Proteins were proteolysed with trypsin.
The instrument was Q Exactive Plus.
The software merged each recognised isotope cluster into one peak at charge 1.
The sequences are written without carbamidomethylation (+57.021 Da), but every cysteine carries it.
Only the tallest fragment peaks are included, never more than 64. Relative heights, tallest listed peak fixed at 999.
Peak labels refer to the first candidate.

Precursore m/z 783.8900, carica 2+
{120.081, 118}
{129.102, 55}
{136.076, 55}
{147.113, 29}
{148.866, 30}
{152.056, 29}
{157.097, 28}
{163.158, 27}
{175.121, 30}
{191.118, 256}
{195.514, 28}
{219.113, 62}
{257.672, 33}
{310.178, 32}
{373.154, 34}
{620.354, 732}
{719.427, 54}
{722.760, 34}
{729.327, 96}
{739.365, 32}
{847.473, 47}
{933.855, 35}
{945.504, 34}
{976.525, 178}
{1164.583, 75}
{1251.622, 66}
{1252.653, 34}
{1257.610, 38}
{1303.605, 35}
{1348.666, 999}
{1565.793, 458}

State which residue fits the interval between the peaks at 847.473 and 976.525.
Here the gap is 129.052, a match for glutamate (E) with its residue mass of 129.043.

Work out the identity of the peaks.
120.08: immonium F, 136.08: immonium Y, 175.12: y1, 191.12: a2, 219.11: b2, 373.15: PSGM internal, 620.35: y5, 719.43: y6, 739.37: y13-H2O 2+, 847.47: y7, 976.53: y8, 1164.58: y10, 1251.62: y11, 1348.67: y12

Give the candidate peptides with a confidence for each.
- AFPSGMEQVPGKYR - near certain, 99%